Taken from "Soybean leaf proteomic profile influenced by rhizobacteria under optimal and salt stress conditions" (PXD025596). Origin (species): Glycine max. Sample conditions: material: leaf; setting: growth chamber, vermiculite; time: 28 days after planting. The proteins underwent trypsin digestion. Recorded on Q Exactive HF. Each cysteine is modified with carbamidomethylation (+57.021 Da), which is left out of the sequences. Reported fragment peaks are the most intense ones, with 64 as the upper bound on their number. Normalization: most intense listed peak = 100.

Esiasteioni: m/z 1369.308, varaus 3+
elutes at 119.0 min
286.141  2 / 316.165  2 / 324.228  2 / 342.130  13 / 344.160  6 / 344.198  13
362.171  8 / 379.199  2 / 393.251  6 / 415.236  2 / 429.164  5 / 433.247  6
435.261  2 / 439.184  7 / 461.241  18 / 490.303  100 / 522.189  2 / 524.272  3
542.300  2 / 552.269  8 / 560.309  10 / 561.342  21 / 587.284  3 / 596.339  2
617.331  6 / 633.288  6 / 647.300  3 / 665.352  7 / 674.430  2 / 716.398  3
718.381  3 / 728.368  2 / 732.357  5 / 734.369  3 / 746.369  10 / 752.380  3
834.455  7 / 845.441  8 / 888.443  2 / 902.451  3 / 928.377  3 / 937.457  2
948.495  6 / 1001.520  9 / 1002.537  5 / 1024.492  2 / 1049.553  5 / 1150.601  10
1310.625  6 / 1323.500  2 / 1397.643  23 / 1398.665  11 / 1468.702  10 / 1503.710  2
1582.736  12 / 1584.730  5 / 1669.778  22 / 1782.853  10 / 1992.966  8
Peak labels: y3 393.251, y4 490.303, y5 561.342, y6 674.430, y7 834.455, y8 948.495, y9 1049.553, y10 1150.601, y11 1310.625, y12 1397.643, y13 1468.702, y14 1582.736, y15 1669.778, y16 1782.853, y18 1992.966, b3 286.141, b6 647.300, b7 746.369, b8 845.441, b9 902.451, b10 1001.520, b7-H2O 728.368, a7 718.381, internal APF 316.165, internal PII 324.228, internal PDE 342.130, internal PTY-H2O 344.160, internal PFV 344.198, internal PTY 362.171, internal APFV 415.236, internal SPDE 429.164, internal PDEP 439.184, internal PTYV 461.241, internal PDEPI 552.269, internal PTYVV 560.309, internal PIISNA 596.339, internal PTYVVG 617.331, internal PDEPII 665.352
What it could be:
1. GDIPTYVVGVNEYDYSPDEPIISNASCTTNCLAPFVK (very high)
Modifications: only the fixed ones | Molecular formula: C181H273N43O62S2 | Calculated mass: 4104.8973 Da | Share of listed intensity explained: 84% | Backbone bonds with an ion: 21 of 36 | Stretches of unproven order: G1-I3, P4-Y6, N11-E19, P20-I21, F35-K37